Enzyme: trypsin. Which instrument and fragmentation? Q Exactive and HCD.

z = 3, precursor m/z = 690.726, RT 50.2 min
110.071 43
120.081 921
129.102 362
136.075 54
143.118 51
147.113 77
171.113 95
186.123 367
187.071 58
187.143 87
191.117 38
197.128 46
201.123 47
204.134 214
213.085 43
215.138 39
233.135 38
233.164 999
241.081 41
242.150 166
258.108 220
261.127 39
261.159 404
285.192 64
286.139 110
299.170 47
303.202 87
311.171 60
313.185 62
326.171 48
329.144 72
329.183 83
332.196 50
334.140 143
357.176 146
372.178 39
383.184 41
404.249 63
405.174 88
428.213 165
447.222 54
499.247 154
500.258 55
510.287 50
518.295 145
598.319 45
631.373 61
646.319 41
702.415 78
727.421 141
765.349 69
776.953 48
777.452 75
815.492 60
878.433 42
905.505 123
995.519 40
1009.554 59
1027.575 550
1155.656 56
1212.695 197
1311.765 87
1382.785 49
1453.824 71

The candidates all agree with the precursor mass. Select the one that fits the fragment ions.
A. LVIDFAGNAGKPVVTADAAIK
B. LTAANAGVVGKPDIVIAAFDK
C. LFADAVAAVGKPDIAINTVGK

C (LFADAVAAVGKPDIAINTVGK). b and y ions matched: 2 for A, 2 for B and 19 for C.

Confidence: 99%
Peak identities: 120.081 F immonium, 129.102 y1-H2O, 143.118 internal AV-CO, 147.113 y1, 171.113 internal AV, 186.123 y2-H2O, 187.071 internal AD, 201.123 internal TV, 204.134 y2, 213.085 internal PD, 233.164 a2, 242.150 internal AVA, 258.108 internal ADA, 261.159 b2, 285.192 y3-H2O, 286.139 internal DAV, 299.170 internal AIN, 303.202 y3, 311.171 internal INT-H2O, 313.185 internal AVAA, 326.171 internal PDI, 329.183 internal INT, 332.196 b3, 334.140 internal FAD, 357.176 internal ADAV, 404.249 y4, 405.174 internal FADA, 447.222 b4, 510.287 internal PDIAI, 518.295 y5, 631.373 y6, 702.415 y7, 727.421 y15++, 815.492 y8, 905.505 y19++, 1009.554 y10-H2O, 1027.575 y10, 1155.656 y11, 1212.695 y12, 1311.765 y13, 1382.785 y14, 1453.824 y15